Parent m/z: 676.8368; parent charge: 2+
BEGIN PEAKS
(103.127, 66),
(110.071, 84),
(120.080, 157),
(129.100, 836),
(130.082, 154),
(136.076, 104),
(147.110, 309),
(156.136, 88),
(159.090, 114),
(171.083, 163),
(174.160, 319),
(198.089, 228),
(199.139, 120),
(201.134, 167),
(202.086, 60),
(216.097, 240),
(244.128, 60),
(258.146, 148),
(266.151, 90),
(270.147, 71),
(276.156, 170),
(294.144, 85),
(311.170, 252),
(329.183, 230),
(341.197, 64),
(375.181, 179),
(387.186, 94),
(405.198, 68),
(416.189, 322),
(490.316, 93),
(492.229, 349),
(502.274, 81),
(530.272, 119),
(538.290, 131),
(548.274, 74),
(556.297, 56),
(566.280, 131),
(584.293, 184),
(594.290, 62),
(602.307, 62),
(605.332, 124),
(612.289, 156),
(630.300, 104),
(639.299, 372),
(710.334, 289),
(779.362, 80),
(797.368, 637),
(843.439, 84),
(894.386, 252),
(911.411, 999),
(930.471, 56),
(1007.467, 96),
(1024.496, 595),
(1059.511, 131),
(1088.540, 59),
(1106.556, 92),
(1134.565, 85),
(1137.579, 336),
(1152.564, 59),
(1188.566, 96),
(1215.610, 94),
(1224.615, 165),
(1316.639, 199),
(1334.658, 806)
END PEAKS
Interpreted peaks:
y_1 +K	147.110
y_2 +E	276.156
y_3 +E	405.198
y_4 +S	492.229
y_5 +F	639.299
y_6 +A	710.334
y_7 +S	797.368
y_8 +N	911.411
y_9 +L	1024.496
y_10 +L	1137.579
y_11 +S	1224.615
b_2 +QS	216.097
b_3 +L	329.183
y_2-H2O	258.146
y_3-H2O	387.186
y_7-H2O	779.362
y_8-NH3	894.386
y_9-NH3	1007.467
b_2-H2O	198.089
b_3-H2O	311.170
b_8-H2O	843.439
b_9-H2O	930.471
b_10-H2O	1059.511
imm(F)	120.080
Assignment: QSLLNSAFSEEK
Confidence: 0.99
Formula: C58H93N15O22; Precursor mass error: -2.2 ppm; Explained intensity: 51%; Bonds covered: 11 of 11; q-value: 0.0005; Stretches of unproven order: none

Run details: Enzymatic digestion was performed using trypsin.